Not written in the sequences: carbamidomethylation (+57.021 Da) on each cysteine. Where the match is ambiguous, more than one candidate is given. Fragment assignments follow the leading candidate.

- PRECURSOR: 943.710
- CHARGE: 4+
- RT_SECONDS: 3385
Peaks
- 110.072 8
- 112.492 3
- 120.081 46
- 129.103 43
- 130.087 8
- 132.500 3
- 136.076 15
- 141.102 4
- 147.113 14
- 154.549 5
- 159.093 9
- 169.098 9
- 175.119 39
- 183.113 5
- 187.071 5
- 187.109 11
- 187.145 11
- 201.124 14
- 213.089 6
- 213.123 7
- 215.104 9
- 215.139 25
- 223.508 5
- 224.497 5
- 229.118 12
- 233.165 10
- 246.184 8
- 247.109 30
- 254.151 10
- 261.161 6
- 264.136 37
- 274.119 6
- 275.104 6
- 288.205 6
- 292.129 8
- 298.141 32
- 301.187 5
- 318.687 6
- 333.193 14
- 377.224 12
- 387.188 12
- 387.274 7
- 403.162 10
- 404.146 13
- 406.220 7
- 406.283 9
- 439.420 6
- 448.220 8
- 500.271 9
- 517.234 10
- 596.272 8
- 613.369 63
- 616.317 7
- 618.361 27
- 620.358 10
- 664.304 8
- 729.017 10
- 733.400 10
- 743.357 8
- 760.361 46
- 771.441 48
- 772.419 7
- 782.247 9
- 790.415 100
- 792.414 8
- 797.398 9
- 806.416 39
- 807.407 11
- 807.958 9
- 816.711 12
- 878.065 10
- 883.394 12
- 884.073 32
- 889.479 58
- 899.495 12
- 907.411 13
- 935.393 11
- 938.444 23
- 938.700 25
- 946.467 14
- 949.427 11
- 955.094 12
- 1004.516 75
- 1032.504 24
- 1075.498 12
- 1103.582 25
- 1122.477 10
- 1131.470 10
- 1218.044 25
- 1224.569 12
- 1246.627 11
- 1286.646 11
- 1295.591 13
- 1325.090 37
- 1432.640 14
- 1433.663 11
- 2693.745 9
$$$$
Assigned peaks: 147.11 (y1 +K), 246.18 (y2 +V), 377.22 (y3 +M), 618.36 (y5 +LQ), 733.40 (y6 +D), 790.42 (y7 +G), 889.48 (y8 +V), 1004.52 (y9 +D), 1103.58 (y10 +V), 949.43 (y17²⁺), 1218.04 (y22²⁺), 129.10 (y1-H2O), 130.09 (y1-NH3), 1433.66 (b25-NH3²⁺), 333.19 (int(FKG)), 110.07 (immonium H), 120.08 (immonium F), 136.08 (immonium Y)
Candidate: KQ[Deamidated]YEIFKGTLKPDSTHSNEFDSDVDVGDLQMVK - leaning; KQYEIFKGTLKPDSTHSNEFDSDVDVGDLQMVK via the M+1 peak - doubtful
Deamidation and a 13C precursor both add about 1 Da.
Taxon: Homo sapiens | Precursor neutral mass: 3770.811 Da

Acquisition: The material is from Homo sapiens. Ion dissociation was performed by HCD.